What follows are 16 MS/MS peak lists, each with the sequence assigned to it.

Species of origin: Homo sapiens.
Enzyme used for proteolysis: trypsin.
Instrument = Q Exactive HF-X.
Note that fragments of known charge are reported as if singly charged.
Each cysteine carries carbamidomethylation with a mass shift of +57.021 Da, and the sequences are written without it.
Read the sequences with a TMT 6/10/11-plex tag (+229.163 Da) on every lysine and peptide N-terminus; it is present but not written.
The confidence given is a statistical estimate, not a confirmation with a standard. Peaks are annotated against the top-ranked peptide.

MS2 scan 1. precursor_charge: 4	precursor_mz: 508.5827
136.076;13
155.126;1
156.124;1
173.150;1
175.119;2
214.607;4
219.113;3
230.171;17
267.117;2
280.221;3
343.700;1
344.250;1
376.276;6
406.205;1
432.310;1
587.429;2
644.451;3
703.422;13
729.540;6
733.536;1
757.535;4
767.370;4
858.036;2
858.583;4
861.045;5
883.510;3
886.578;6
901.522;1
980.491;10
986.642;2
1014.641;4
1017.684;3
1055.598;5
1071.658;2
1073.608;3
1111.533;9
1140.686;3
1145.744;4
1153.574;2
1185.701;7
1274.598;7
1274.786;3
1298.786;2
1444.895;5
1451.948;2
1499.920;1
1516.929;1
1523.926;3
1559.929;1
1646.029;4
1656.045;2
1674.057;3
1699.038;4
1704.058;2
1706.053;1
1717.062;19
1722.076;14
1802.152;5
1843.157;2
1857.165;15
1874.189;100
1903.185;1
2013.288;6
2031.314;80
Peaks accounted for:
230.171: tag ion
376.276: y1
587.429: b1
644.451: b2
729.540: a3
733.536: y2
757.535: b3
858.583: a4
886.578: b4
986.642: a5
1014.641: b5
1017.684: y5
1071.658: b6
1145.744: y6
1185.701: b7
1274.786: y7
1298.786: b8
1444.895: y9
1656.045: b9
2031.314: p
Top candidate: KGLEQGNLKK
Estimated probability: 90%
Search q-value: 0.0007 | From protein: Ubiquitin carboxyl-terminal hydrolase 16 (USP16, Q9Y5T5) | Position in protein: 29-38 | Order taken from the database: none

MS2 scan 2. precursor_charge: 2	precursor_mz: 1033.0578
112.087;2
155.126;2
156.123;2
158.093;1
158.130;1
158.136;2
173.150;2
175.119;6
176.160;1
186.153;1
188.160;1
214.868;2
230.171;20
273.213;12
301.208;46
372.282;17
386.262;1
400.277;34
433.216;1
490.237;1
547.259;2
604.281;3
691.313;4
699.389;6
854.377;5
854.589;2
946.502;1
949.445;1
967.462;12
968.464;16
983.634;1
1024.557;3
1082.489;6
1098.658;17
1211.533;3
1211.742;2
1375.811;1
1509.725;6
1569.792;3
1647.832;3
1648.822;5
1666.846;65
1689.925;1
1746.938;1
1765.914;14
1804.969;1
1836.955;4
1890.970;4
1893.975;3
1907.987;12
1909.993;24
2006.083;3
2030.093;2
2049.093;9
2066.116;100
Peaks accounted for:
112.087: Imm-R-NH3
158.093: y1-NH3
175.119: y1
230.171: tag ion
273.213: a1
301.208: b1
372.282: a2
400.277: b2
433.216: y5
490.237: y6
547.259: y7
604.281: y8
691.313: y9
699.389: PKED internal
854.377: y10
854.589: b4
949.445: y11-H2O
967.462: y11
983.634: b5
1082.489: y12
1098.658: b6
1211.533: y13
1211.742: b7
1647.832: y15-H2O
1648.822: y15-NH3
1689.925: b13
1746.938: b14
Top candidate: AVPKEDIYSGGGGGGSR
Estimated probability: 99%
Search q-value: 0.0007 | From protein: Heterogeneous nuclear ribonucleoprotein A0 (HNRNPA0, Q13151) | Position in protein: 173-189 | Order taken from the database: P3-K4, G15-S16

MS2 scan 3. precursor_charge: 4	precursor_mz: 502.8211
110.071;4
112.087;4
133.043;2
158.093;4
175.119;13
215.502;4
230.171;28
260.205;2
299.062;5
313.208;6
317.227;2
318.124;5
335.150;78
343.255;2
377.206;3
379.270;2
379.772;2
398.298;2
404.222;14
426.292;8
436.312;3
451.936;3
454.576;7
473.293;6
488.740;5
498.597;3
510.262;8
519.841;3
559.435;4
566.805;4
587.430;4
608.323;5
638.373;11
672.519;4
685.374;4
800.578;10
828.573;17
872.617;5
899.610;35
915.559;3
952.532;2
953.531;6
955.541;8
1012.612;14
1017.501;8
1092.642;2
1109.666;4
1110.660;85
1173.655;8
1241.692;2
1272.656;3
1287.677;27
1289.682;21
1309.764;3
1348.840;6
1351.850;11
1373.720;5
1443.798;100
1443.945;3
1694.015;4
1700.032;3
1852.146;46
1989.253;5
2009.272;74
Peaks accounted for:
112.087: Imm-R-NH3
158.093: y1-NH3
175.119: y1
230.171: tag ion
379.270: b3++
559.435: a1
587.430: b1
672.519: a2
800.578: a4
828.573: b4
899.610: b5
915.559: y7
1012.612: y8
1092.642: y9-NH3
1109.666: y9
Top candidate: KLGAAPPPAKGSAR
Estimated probability: 90%
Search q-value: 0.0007 | From protein: Vacuolar protein sorting-associated protein 18 homolog (VPS18, Q9P253) | Position in protein: 901-914 | Order taken from the database: L2-G3, P8-A13

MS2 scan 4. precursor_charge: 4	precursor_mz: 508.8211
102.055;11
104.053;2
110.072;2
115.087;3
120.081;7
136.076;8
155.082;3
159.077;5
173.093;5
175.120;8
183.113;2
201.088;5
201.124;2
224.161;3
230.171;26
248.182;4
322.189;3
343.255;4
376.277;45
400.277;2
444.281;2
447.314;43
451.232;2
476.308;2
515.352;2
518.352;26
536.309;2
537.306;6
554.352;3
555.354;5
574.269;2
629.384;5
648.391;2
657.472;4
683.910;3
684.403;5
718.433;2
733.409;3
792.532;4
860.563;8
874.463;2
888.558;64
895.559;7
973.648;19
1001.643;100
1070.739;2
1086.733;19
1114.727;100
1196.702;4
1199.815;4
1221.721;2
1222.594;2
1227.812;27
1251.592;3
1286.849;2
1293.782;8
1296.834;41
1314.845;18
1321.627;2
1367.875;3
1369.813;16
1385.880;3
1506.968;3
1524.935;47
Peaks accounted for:
102.055: Imm-E
159.077: SA internal
173.093: AE-CO internal
183.113: LS-H2O internal
201.088: AE internal
201.124: LS internal
224.161: y2++
230.171: tag ion
376.277: y1
447.314: y2
518.352: y3
629.384: y4-H2O
718.433: y5
860.563: a4
888.558: b4
973.648: a5
1001.643: b5
1086.733: a6
1114.727: b6
1199.815: a7
1227.812: b7
1286.849: a8
1296.834: b8-H2O
1314.845: b8
1367.875: b9-H2O
1385.880: b9
Top candidate: AKTELLLSAEAAK
Estimated probability: 99%
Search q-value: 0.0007 | From protein: Early endosome antigen 1 (EEA1, Q15075) | Position in protein: 646-658 | Order taken from the database: A1-E4

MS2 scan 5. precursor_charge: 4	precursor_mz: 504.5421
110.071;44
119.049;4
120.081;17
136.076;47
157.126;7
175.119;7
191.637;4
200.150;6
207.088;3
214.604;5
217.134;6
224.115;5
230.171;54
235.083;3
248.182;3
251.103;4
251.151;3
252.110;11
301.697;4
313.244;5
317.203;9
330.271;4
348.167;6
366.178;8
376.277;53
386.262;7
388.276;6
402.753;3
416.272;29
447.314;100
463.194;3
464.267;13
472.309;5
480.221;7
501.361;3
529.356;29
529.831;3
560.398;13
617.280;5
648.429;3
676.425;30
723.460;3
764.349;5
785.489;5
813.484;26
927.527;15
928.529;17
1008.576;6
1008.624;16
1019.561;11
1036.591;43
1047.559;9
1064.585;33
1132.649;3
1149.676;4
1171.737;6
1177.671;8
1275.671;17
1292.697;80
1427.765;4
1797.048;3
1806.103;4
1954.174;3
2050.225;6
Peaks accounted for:
110.071: Imm-H
120.081: Imm-F
136.076: Imm-Y
224.115: HN-CO internal
230.171: tag ion
251.151: HL internal
252.110: HN internal
317.203: b1
366.178: HLD internal
376.277: y1
388.276: a2
416.272: b2
447.314: y2
464.267: b6++
480.221: NHLD internal
501.361: a3
529.356: b3
560.398: y3
648.429: a4
676.425: b4
723.460: y4
785.489: a5
813.484: b5
927.527: b6
928.529: b6 13C
1036.591: a7
1047.559: b7-NH3
1064.585: b7
1149.676: a8
1177.671: b8
1275.671: b9-NH3
1292.697: b9
Top candidate: SVIFHNHLDYLAK
Estimated probability: 99%
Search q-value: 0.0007 | From protein: WD repeat and HMG-box DNA-binding protein 1 (WDHD1, O75717) | Position in protein: 732-744 | Order taken from the database: none

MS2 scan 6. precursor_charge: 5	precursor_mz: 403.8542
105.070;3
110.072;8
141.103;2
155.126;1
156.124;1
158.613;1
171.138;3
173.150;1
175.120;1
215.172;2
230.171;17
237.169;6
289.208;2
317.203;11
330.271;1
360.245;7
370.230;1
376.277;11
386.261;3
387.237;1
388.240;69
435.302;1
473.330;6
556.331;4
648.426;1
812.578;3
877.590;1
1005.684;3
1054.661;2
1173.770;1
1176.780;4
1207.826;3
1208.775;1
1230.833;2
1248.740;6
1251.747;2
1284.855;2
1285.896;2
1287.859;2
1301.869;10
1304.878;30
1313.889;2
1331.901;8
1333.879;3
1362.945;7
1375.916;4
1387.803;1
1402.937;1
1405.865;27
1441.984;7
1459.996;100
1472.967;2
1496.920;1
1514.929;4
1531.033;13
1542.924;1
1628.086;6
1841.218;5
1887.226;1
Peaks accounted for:
110.072: Imm-H
230.171: tag ion
237.169: y2++
360.245: a2
370.230: b2-H2O
376.277: y1
388.240: b2
473.330: y2
1405.865: b7
1514.929: a8
1542.924: b8
Top candidate: ASKKSTDHPK
Estimated probability: 90%
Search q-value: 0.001 | From protein: Histone H1.0 (H1-0, P07305) | Position in protein: 18-27 | Order taken from the database: A1-S2, K3-D7

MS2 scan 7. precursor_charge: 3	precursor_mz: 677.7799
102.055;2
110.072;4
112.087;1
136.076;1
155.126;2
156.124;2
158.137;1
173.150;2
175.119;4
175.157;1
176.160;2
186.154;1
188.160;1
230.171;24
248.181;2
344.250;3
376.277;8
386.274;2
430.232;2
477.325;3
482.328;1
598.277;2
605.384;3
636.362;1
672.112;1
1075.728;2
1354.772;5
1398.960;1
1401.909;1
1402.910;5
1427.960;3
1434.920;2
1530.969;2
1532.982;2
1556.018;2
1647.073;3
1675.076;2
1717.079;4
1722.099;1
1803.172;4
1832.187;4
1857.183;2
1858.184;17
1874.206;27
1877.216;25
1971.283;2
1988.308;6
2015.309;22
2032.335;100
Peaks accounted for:
112.087: Imm-R-NH3
230.171: tag ion
376.277: y1
386.274: b1
477.325: y2
482.328: b2-NH3
605.384: y3
672.112: p-NH3+++
1075.728: y5
1532.982: y10
Top candidate: RLVTTGVLKQTK
Estimated probability: 90%
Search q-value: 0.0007 | From protein: Histone H1.0 (H1-0, P07305) | Position in protein: 74-85 | Order taken from the database: V3-V7, L8-K9

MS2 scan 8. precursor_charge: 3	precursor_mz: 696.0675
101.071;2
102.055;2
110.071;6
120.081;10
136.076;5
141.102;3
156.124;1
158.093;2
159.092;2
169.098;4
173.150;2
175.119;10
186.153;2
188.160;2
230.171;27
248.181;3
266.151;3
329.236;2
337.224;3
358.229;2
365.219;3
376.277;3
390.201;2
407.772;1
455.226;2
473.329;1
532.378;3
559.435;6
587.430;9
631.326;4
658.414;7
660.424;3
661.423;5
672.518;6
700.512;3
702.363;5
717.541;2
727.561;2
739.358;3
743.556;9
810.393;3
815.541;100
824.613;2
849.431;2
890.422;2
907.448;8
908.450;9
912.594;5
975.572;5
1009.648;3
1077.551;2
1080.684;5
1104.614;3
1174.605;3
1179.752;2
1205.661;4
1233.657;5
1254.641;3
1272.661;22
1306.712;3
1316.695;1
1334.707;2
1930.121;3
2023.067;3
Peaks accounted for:
101.071: Imm-Q
120.081: Imm-F
141.102: PA-CO internal
158.093: y1-NH3
169.098: PA internal
175.119: y1
230.171: tag ion
266.151: PPA internal
365.219: PPAV internal
455.226: PATGQ internal
559.435: a1
587.430: b1
672.518: a2
700.512: b2
739.358: y6
810.393: y7
815.541: b3
890.422: y8-NH3
907.448: y8
908.450: y8 13C
912.594: b4
1009.648: b5
1077.551: y10
1080.684: b6
1174.605: y11
1179.752: b7
1254.641: y12-NH3
Top candidate: KIDPPAVPATGQFMR
Estimated probability: 99%
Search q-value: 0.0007 | From protein: BRCA2-interacting transcriptional repressor EMSY (EMSY, Q7Z589) | Position in protein: 1225-1239 | Order taken from the database: T10-M14

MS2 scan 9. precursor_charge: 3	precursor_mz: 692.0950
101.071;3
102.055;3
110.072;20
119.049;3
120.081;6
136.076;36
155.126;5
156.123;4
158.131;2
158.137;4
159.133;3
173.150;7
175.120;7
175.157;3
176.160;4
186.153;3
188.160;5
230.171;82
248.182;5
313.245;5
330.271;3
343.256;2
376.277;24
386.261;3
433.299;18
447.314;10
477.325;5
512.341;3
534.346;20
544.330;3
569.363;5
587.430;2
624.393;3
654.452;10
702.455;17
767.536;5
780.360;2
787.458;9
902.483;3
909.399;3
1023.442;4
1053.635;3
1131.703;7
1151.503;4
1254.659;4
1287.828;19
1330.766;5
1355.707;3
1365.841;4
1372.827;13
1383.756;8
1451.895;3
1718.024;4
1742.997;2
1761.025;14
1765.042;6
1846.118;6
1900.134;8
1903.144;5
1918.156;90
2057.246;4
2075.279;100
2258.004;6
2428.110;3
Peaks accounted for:
120.081: Imm-F
136.076: Imm-Y
230.171: tag ion
376.277: y1
477.325: y2
587.430: b1
624.393: y3
702.455: b2
787.458: y4
902.483: y5
1287.828: b5
1372.827: y7
Top candidate: KDLKDYFTK
Estimated probability: 99%
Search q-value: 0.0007 | From protein: Heterogeneous nuclear ribonucleoprotein A/B (HNRNPAB, Q99729) | Position in protein: 83-91 | Order taken from the database: L3-K4

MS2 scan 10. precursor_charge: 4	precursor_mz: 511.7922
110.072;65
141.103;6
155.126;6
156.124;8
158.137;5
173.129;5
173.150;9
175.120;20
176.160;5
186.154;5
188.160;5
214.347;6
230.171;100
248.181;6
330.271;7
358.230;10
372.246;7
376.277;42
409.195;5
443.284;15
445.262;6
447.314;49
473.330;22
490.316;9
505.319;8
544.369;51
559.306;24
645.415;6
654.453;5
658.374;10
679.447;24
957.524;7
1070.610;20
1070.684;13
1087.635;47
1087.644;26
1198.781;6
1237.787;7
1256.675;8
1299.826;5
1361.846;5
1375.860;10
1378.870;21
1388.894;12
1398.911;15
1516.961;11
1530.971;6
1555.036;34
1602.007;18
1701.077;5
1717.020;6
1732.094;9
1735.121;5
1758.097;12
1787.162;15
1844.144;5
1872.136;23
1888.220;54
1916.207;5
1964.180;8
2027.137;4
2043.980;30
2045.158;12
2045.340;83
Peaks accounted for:
110.072: Imm-H
175.120: y1
230.171: tag ion
358.230: b1
409.195: DHR internal
445.262: b2
559.306: b3
658.374: b4
679.447: y3
957.524: b7
1070.610: y6-NH3
1087.635: y6
1256.675: y8-NH3
Top candidate: QSNVIADHRDFKR
Estimated probability: 99%
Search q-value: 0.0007 | From protein: YLP motif-containing protein 1 (YLPM1, P49750) | Position in protein: 1699-1711 | Order taken from the database: I5-D7, H8-D10, F11-K12

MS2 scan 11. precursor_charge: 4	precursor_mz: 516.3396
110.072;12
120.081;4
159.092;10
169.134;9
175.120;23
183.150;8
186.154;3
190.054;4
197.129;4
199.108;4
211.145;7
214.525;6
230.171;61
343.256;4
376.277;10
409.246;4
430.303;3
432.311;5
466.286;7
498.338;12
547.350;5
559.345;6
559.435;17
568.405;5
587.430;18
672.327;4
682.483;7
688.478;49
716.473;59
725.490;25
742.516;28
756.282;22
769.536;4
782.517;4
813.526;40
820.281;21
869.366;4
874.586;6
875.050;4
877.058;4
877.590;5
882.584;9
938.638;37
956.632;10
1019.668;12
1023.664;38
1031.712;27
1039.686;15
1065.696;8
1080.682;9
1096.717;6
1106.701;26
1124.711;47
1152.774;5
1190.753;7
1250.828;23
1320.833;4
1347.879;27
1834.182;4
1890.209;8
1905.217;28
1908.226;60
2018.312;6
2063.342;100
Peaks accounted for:
169.134: PV-CO internal
175.120: y1
183.150: PL-CO internal
197.129: PV internal
199.108: TP internal
211.145: PL internal
230.171: tag ion
409.246: PPLT internal
559.435: a1
568.405: PLK internal
587.430: b1
688.478: a2
716.473: b2
725.490: y4-NH3
742.516: y4
813.526: b3
938.638: y6
1023.664: b5
1039.686: y7
1096.717: a6
1106.701: b6-H2O
1124.711: b6
1152.774: y8
1320.833: b8
Top candidate: KEPPLTPVPLKR
Estimated probability: 99%
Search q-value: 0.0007 | From protein: DNA polymerase alpha catalytic subunit (POLA1, P09884) | Position in protein: 214-225 | Order taken from the database: P7-V8, P9-K11

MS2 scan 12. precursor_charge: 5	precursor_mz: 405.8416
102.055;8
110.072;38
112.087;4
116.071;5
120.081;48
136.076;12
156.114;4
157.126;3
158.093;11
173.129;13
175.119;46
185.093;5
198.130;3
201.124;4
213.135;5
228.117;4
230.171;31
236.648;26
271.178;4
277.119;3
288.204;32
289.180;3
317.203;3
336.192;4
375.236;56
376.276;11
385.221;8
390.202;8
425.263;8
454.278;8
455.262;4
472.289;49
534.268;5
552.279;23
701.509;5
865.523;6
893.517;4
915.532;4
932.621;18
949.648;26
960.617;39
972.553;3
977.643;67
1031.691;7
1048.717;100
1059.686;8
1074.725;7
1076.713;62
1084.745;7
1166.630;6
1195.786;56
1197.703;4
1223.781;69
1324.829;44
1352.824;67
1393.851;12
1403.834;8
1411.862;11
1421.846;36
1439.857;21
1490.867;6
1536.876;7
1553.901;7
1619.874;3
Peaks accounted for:
102.055: Imm-E
110.072: Imm-H
112.087: Imm-R-NH3
120.081: Imm-F
158.093: y1-NH3
173.129: SI-CO internal
175.119: y1
185.093: PS internal
201.124: SI internal
230.171: tag ion
236.648: y4++
271.178: y2-NH3
277.119: FE internal
288.204: y2
375.236: y3
454.278: y4-H2O
455.262: y4-NH3
472.289: y4
949.648: a4
960.617: b4-NH3
977.643: b4
1048.717: a5
1059.686: b5-NH3
1076.713: b5
1195.786: a6
1223.781: b6
1324.829: a7
1352.824: b7
1411.862: a8
1421.846: b8-H2O
1439.857: b8
1536.876: b9-NH3
1553.901: b9
Top candidate: KRPHVFESNPSIR
Estimated probability: 99%
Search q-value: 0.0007 | From protein: Nuclear respiratory factor 1 (NRF1, Q16656) | Position in protein: 92-104 | Order taken from the database: K1-H4

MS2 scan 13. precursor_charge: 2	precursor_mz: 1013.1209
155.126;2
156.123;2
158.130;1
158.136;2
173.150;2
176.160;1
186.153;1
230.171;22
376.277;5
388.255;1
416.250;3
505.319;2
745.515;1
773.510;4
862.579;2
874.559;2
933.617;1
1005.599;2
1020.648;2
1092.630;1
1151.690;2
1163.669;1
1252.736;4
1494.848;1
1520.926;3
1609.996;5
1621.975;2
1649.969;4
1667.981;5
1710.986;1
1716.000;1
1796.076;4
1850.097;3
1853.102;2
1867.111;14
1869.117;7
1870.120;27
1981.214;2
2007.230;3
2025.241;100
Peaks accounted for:
230.171: tag ion
376.277: y1
388.255: a1
416.250: b1
505.319: y2
745.515: a2
773.510: b2
862.579: y3
874.559: b3
933.617: y4
1005.599: b4
1020.648: y5
1092.630: b5
1151.690: y6
1163.669: b6
1252.736: y7
1520.926: b7
1609.996: y8
1621.975: a8
1649.969: b8
2025.241: p
Top candidate: WKTMSAKEK
Estimated probability: 99%
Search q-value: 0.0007 | Order taken from the database: none

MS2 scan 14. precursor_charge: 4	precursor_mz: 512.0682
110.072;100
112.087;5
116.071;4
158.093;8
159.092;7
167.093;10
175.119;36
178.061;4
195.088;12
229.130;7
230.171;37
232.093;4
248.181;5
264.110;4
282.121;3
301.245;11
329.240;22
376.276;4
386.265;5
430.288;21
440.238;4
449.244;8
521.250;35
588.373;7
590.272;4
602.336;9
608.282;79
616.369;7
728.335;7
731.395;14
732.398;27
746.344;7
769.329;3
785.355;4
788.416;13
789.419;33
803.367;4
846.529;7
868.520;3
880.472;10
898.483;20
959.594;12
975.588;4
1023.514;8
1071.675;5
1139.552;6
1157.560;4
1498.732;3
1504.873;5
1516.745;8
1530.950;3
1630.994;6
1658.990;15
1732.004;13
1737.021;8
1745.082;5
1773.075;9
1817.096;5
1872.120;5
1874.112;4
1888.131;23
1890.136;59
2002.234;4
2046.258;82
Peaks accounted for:
112.087: Imm-R-NH3
158.093: y1-NH3
175.119: y1
230.171: tag ion
846.529: b3
1071.675: y7
1630.994: a8
1658.990: b8
Top candidate: MQKQPTKELVR
Estimated probability: 90%
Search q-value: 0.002 | From protein: Probable ATP-dependent RNA helicase DDX10 (DDX10, Q13206) | Position in protein: 516-526 | Order taken from the database: M1-K3, P5-E8, L9-V10

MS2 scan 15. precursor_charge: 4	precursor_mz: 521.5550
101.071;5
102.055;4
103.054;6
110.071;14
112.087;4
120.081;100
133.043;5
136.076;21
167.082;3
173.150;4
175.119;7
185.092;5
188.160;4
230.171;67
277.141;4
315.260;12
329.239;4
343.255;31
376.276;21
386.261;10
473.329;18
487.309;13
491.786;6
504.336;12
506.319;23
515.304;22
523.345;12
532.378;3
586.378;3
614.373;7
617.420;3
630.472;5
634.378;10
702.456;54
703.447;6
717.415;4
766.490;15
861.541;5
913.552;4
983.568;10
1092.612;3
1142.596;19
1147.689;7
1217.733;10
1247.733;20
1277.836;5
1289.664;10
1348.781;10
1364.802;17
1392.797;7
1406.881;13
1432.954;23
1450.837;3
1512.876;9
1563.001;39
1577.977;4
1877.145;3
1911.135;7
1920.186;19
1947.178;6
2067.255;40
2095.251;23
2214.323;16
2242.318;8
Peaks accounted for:
101.071: Imm-Q
102.055: Imm-E
112.087: Imm-R-NH3
120.081: Imm-F
136.076: Imm-Y
230.171: tag ion
315.260: a1
343.255: b1
376.276: y1
487.309: y2-NH3
504.336: y2
506.319: b2
617.420: y3
634.378: b3
717.415: b4-H2O
861.541: y5
1247.733: y8
1348.781: y9
Top candidate: IYQTTTERPFIQK
Estimated probability: 99%
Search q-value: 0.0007 | From protein: Autophagy protein 5 (ATG5, Q9H1Y0) | Position in protein: 189-201 | Order taken from the database: T6-R8, P9-F10

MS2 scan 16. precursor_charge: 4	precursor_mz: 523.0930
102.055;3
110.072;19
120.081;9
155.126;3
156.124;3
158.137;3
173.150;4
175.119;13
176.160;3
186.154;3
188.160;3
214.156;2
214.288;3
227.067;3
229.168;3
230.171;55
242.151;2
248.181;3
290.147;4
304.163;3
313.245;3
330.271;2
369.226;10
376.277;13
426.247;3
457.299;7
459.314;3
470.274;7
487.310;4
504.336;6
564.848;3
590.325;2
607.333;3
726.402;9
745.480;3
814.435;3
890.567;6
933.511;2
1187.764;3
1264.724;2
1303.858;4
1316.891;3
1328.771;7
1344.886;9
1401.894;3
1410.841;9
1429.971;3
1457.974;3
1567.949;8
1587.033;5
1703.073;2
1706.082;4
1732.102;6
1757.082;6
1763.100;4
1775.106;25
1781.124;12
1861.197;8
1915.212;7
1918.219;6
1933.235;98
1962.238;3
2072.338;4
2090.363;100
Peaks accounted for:
102.055: Imm-E
230.171: tag ion
376.277: y1
487.310: y2-NH3
504.336: y2
745.480: y4
1316.891: a6
1344.886: b6
1401.894: y8
1429.971: a7
1457.974: b7
Top candidate: TKLGKELQQK
Estimated probability: 90%
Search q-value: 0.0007 | From protein: Rho-associated protein kinase 2 (ROCK2, O75116) | Position in protein: 891-900 | Order taken from the database: T1-K2, L3-E6